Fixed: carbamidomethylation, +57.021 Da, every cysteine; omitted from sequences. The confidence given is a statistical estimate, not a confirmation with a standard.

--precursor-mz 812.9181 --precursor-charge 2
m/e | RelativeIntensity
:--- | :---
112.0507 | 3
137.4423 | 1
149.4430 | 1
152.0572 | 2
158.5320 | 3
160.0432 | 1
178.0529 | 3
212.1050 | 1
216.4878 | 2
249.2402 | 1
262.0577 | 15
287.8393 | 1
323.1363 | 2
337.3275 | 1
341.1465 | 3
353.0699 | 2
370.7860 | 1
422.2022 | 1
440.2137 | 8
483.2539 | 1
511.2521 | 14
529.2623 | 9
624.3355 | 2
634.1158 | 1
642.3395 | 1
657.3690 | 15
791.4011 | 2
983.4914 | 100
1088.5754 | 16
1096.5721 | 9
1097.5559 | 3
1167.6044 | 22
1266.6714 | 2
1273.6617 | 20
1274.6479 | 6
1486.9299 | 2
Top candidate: EGATVAIPNDPTNLGR, probability 90%
Modified residues: none | Molecular formula: C68H113N21O25 | Theoretical neutral mass: 1623.8216 Da | Precursor error: -0.0 ppm | Explained intensity: 67% | Cleavages seen: 5 of 15 | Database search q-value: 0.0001 | Organism: Escherichia coli | Neutral mass: 1623.822 Da
Marked peaks:
- 341.1465: b4-H2O
- 440.2137: b5-H2O
- 483.2539: internal-PTNLG
- 511.2521: b6-H2O
- 529.2623: b6
- 624.3355: b7-H2O
- 642.3395: b7
- 657.3690: y6
- 983.4914: y9
- 1096.5721: y10
- 1167.6044: y11
- 1266.6714: y12

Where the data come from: Species: Escherichia coli. Conditions of this sample: strain: chi1488 (minicell-producing); material: minicells (cell poles); extract: anti-GFP pull-down of MS2-GFP-bound RNA, on-bead tryptic digest. Proteins were subjected to digestion with trypsin. Instrument of acquisition: Q Exactive Plus. Peaks come from MaxQuant's processed lists, in which most multiply charged fragments are given as 1+.